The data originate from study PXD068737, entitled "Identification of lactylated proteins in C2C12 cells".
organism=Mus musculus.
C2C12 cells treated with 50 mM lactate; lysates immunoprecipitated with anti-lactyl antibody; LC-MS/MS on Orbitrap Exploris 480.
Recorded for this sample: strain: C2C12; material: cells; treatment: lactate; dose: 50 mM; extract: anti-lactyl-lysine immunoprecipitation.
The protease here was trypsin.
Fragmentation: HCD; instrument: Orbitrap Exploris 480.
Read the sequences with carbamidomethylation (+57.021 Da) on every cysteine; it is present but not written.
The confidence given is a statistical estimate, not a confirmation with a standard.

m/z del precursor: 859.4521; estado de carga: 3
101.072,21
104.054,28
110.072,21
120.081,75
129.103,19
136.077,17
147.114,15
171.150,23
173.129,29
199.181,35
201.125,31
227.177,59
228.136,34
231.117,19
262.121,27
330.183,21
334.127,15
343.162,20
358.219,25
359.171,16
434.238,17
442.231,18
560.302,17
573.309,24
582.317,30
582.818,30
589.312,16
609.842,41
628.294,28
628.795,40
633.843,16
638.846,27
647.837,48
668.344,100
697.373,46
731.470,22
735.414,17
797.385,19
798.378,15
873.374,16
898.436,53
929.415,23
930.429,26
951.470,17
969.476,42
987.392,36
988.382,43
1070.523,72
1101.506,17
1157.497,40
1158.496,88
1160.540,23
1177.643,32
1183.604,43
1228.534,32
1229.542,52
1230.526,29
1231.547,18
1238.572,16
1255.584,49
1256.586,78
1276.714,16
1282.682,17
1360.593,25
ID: GAVLHEKPMTVMVLTATEPFNYK
Conf.: very strong, 99%
Close rivals: none found
Chemical formula: C117H186N28O33S2 | Share of listed intensity explained: 41% | Precursor neutral mass: 2575.334 Da | Stretches of unproven order: G1-V3, L4-K7, P8-V11, P19-Y22
Assigned peaks: 101.072 (a2); 104.054 (immonium M); 110.072 (immonium H); 120.081 (immonium F); 129.103 (y1-18); 136.077 (immonium Y); 147.114 (y1); 228.136 (b3); 359.171 (int. PFN); 573.309 (b11-18(2+)); 582.317 (b11(2+)); 582.818 (b11(2+) 13C); 589.312 (b6-18); 647.837 (b12(2+)); 668.344 (y5); 697.373 (b13(2+)); 735.414 (b7); 797.385 (y6); 898.436 (y7); 951.470 (y8-18); 969.476 (y8); 1070.523 (y9); 1183.604 (y10); 1282.682 (y11)
Likely interfering peptide: LLMMAGIDDCYTSAR (2+, m/z 858.90): 227.177 (b2); 358.219 (b3); 434.238 (y4); 987.392 (y8); 1157.497 (y10); 1228.534 (y11)